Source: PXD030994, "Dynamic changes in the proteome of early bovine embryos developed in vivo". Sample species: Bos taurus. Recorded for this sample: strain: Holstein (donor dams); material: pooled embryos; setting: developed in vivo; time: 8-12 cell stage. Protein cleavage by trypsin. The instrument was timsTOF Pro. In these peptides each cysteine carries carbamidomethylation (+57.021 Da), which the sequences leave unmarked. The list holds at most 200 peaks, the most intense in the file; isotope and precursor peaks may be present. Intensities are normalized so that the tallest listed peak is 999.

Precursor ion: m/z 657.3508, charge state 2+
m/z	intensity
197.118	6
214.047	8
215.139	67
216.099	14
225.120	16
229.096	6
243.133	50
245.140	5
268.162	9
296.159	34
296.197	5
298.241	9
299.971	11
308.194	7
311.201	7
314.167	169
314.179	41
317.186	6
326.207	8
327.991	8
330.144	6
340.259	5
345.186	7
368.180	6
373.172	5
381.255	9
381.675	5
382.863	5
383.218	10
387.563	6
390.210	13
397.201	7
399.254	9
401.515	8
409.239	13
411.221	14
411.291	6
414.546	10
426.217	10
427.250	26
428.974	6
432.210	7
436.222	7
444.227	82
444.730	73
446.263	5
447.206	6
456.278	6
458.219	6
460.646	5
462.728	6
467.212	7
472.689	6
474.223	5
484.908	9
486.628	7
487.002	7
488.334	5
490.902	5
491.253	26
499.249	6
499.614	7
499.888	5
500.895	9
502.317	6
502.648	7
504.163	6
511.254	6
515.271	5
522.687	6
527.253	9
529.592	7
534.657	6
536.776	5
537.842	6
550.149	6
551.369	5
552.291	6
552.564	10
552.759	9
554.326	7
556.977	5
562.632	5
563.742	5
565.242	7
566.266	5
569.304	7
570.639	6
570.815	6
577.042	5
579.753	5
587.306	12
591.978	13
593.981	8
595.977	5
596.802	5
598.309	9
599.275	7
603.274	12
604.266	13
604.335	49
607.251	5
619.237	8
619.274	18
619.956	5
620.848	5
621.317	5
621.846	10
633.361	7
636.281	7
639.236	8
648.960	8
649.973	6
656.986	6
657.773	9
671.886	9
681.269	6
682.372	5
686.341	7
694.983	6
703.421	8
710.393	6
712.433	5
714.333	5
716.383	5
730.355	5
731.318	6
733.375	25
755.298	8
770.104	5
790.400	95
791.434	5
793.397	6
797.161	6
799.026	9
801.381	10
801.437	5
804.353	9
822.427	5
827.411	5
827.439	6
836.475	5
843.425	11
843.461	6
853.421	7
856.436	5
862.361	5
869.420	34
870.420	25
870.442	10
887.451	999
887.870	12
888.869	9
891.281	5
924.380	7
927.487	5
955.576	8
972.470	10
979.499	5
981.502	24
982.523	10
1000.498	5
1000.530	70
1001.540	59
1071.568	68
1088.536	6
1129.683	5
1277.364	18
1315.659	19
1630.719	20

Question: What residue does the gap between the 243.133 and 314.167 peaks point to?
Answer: Difference 71.034, in line with alanine (A) (residue mass 71.037).

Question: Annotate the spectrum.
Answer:
m/z 215.139: a2
m/z 225.120: b2-H2O
m/z 243.133: b2
m/z 268.162: int. LPG
m/z 296.159: b3-H2O
m/z 314.167: b3
m/z 390.210: y3
m/z 397.201: int. LPGE
m/z 399.254: a4
m/z 409.239: b4-H2O
m/z 427.250: b4
m/z 444.227: y8²⁺
m/z 444.730: y8²⁺ isotope
m/z 474.223: y4-NH3
m/z 491.253: y4
m/z 587.306: y5-NH3
m/z 604.335: y5
m/z 733.375: y6
m/z 790.400: y7
m/z 887.451: y8
m/z 982.523: y9-H2O
m/z 1000.530: y9
m/z 1001.540: y9 isotope
m/z 1071.568: y10

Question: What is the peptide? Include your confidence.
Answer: ELALPGELTQSR
Conf.: very strong

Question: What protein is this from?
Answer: Vacuolar protein sorting-associated protein 26A (VPS26A, Q0VD53), residues 94 to 105.